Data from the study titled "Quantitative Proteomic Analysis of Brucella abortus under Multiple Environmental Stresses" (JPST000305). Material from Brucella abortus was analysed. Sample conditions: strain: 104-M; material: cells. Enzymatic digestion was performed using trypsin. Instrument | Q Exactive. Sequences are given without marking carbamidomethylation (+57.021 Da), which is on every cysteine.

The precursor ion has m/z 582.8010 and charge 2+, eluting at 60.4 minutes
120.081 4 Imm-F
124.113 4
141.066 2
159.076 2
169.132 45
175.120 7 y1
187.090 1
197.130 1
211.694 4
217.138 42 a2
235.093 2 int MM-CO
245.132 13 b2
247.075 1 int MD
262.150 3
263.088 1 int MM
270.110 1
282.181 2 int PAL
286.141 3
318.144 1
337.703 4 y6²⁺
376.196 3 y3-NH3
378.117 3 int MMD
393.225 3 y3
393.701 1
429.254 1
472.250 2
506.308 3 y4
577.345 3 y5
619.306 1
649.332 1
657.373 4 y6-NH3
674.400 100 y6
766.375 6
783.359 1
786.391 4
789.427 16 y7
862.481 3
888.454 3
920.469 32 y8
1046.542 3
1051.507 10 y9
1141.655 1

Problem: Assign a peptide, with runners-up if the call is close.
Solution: IMMDPALFAR (high)

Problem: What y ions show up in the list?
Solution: y1, y3, y4, y5, y6, y7, y8 and y9.

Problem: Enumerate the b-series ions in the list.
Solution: b2.

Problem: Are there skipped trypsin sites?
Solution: Zero missed sites.